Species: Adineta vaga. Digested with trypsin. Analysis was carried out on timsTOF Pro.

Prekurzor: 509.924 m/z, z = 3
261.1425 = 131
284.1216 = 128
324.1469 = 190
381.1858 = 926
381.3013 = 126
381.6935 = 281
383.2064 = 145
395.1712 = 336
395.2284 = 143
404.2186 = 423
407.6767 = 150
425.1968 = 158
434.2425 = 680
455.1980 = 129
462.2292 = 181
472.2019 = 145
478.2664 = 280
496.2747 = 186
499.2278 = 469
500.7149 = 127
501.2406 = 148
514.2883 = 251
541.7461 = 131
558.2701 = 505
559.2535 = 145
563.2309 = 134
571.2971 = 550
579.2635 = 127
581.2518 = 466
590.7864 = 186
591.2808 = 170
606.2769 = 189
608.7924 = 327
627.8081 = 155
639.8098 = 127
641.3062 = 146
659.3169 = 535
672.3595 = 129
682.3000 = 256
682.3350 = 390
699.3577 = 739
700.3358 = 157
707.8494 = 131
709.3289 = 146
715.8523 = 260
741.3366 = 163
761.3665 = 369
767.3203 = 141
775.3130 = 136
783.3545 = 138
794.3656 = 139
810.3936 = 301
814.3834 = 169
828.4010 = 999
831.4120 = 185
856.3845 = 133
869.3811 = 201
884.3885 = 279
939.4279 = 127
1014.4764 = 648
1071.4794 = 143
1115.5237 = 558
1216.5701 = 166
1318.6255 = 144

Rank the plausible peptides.
PITTTWEQHWTK
ID confidence: secure

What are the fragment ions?
324.1469 int(HW), 395.2284 b_4-H2O, 425.1968 int(HWT), 434.2425 y_3, 496.2747 b_5-H2O, 499.2278 y_7-NH3 2+, 514.2883 b_5, 558.2701 y_8 2+, 571.2971 y_4, 608.7924 y_9 2+, 659.3169 y_10 2+, 682.3350 y_5-NH3, 699.3577 y_5, 715.8523 y_11 2+, 810.3936 y_6-H2O, 828.4010 y_6, 1014.4764 y_7, 1115.5237 y_8, 1216.5701 y_9

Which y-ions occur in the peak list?
y3, y4, y5, y6, y7, y8, y9, y10 and y11.